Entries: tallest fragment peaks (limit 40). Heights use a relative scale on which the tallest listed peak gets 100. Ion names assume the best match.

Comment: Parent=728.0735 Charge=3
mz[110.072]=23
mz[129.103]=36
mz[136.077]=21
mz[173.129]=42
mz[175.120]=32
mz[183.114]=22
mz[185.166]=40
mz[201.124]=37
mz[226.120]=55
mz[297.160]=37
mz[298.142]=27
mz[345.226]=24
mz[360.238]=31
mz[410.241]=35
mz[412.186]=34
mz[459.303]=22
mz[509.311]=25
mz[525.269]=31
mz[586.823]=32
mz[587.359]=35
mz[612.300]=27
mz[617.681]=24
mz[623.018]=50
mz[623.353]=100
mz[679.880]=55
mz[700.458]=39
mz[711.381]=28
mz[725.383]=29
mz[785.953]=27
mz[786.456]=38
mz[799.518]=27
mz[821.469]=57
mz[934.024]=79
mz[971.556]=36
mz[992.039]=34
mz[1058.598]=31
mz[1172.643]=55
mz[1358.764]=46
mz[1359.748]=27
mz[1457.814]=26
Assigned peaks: y1 +R at 175.120; y3 +GK at 360.238; y4 +V at 459.303; y5 +Q at 587.359; y6 +L at 700.458; y7 +V at 799.518; y9 +GD at 971.556; y10 +S at 1058.598; y11 +N at 1172.643; y11 2+ at 586.823; y13 +SV at 1358.764; y13 2+ at 679.880; y14 +V at 1457.814; y15 2+ +I at 785.953; y16 2+ +A at 821.469; y18 2+ +PQ at 934.024; y18 3+ at 623.018; b2 +VT at 201.124; b6 at 612.300; b7 +I at 725.383; b2-H2O at 183.114; b3-H2O at 298.142; a2 at 173.129; internal-PQ at 226.120; internal-PQA at 297.160; internal-PQAI at 410.241; internal-DPQA at 412.186; internal-PQAIV at 509.311; y18 3+ M+1 at 623.353; y15 2+ M+1 at 786.456
Suggested sequence: VTDPQAIVSVNSGDVLQVGKR, probability 99%
Calculated monoisotopic mass: 2181.1753 Da | Precursor mass error: +10.7 ppm | Matched intensity: 81% | Backbone bonds with an ion: 15 of 20 | Taxon: Acididesulfobacillus acetoxydans

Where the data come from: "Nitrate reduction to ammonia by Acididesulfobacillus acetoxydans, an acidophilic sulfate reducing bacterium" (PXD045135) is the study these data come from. In terms of species, the sample is from Acididesulfobacillus acetoxydans. Sample details: strain: DSM 29876; material: cells; medium: anoxic basal medium with glycerol and yeast extract; time: mid-exponential phase; treatment: nitrate as electron acceptor (20 mM nitrate). Enzyme used for proteolysis: trypsin. Fragmentation: HCD; instrument: Orbitrap Exploris 480.